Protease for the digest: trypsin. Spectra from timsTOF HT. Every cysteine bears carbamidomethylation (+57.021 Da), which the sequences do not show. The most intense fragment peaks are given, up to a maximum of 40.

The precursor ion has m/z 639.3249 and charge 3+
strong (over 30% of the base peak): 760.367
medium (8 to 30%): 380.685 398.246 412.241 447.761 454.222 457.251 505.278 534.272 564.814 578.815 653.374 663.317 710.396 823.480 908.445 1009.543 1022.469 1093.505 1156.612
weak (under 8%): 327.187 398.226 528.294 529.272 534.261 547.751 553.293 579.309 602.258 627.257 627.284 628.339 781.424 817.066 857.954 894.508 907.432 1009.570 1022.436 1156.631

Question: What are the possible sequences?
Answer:
#1 SNRVPVGLADFPEMVER (prob. 99%)

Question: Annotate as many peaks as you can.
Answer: 760.367 = y6, 380.685 = y6++, 1009.543 = b10, 1093.505 = y9, 505.278 = b10++, 653.374 = b6, 1022.469 = y8, 663.317 = y5, 447.761 = b9++, 823.480 = b8, 454.222 = y7++, 710.396 = b7, 1156.612 = b11, 578.815 = b11++, 534.272 = y4, 412.241 = b8++, 457.251 = b4, 907.432 = y7, 894.508 = b9, 327.187 = b6++, 857.954 = y15++

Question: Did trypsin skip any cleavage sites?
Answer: The number of missed sites is 1: after R3.

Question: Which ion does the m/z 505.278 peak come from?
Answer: The ion b10++ gives the peak at m/z 505.278; it corresponds to the first 10 residues (SNRVPVGLAD), charge 2+.

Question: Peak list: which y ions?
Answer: y4, y5, y6, y7, y8, y9 and y15.

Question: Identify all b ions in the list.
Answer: b4, b6, b7, b8, b9, b10 and b11.